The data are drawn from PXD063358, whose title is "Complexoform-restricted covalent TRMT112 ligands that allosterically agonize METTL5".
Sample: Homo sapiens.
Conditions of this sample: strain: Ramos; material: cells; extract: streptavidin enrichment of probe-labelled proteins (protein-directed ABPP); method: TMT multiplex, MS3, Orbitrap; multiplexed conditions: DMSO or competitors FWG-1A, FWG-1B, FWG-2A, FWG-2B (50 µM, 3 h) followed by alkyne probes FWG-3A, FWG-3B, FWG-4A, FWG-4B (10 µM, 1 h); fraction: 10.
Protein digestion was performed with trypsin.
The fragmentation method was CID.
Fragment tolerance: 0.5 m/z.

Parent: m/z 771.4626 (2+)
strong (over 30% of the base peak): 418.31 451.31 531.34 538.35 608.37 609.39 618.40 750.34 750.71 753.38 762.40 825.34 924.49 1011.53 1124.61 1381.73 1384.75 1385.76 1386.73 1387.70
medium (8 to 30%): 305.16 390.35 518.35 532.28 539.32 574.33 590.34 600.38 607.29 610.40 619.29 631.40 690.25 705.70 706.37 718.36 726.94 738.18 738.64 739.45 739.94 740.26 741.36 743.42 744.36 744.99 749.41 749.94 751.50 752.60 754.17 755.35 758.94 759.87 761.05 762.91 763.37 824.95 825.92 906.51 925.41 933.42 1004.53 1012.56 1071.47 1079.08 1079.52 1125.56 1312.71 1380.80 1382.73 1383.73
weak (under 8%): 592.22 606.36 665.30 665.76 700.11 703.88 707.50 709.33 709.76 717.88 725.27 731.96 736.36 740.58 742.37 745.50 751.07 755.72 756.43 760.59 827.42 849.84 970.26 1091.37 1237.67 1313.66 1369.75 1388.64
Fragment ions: a1 (390.35) | b1 (418.31) | y1 (451.31) | b2 (531.34) | b2 13C (532.28) | y2 (538.35) | y2 13C (539.32) | a3 (590.34) | b3-H2O (600.38) | y3 (609.39) | y3 13C (610.40) | b3 (618.40) | b3 13C (619.29) | prec-H2O++ (762.40) | y5 (827.42) | y6-H2O (906.51) | y6 (924.49) | y6 13C (925.41) | b6 (933.42) | b7 (1004.53) | y7 (1011.53) | y7 13C (1012.56) | y8 (1124.61) | y8 13C (1125.56)
Sequence: (tmtpro)-ILSPSMASK(tmtpro)
Est. probability: 0.99
Modifications: a TMTpro tag on the N-terminus and a TMTpro tag on K9
Explained intensity: 41%
Protein match: Transforming acidic coiled-coil-containing protein 3 (TACC3, Q9Y6A5)
Protein's organism: Homo sapiens
Order not fixed by the main ion series: S5-M6